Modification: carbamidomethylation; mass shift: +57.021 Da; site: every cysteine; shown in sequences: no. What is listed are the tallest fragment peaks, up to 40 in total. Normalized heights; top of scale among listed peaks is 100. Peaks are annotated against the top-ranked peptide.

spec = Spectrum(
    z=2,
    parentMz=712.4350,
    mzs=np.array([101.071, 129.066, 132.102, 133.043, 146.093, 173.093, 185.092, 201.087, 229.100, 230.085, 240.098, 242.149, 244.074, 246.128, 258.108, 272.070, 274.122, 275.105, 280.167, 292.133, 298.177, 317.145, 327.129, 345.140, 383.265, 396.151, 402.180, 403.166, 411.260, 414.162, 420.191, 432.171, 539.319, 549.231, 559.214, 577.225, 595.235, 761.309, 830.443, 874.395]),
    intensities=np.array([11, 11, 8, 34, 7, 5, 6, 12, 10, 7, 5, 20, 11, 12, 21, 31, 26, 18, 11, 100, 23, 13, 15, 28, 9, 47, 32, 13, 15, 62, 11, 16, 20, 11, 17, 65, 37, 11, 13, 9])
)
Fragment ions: 242.149 = b2, 101.071 = a1
Hits:
- QIVVVAENLLGLR: tentative

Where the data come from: For digestion, trypsin was used. Tandem mass spectra were obtained on Orbitrap Fusion. Where isotope peaks gave a fragment's charge, it was converted to its singly charged m/z.